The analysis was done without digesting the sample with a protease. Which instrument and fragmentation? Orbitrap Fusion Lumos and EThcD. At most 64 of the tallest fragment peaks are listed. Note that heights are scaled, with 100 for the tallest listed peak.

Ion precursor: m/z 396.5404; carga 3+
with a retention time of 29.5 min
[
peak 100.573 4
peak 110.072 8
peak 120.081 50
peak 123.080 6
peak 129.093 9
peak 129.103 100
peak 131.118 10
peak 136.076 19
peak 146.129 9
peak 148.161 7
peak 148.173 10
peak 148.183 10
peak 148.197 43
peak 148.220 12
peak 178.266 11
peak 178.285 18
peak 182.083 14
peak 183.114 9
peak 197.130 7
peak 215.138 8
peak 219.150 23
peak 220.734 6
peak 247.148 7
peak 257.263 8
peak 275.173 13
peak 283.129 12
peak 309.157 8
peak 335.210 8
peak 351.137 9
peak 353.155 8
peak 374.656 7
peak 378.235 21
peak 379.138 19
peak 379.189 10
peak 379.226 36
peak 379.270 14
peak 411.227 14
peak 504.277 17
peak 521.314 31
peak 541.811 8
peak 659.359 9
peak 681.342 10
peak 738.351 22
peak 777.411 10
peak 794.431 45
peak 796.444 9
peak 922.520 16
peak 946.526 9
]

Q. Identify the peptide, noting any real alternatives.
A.
- FVKEC[+57.0215]IKTY - 99%

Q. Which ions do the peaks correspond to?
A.
120.081  F immonium
794.431  c6
521.314  c4
219.150  a2
136.076  Y immonium
504.277  b4
922.520  c7
411.227  y3
182.083  y1
283.129  y2
777.411  b6
681.342  c5
247.148  b2

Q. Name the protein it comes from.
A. Dedicator of cytokinesis protein 11 (DOCK11, Q5JSL3), residues 100 to 108.

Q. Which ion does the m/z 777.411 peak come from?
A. m/z 777.411: b6, the first 6 residues (FVKECI), charge 1+.

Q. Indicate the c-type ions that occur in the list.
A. c4, c5, c6 and c7.

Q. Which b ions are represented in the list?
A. b2, b4 and b6.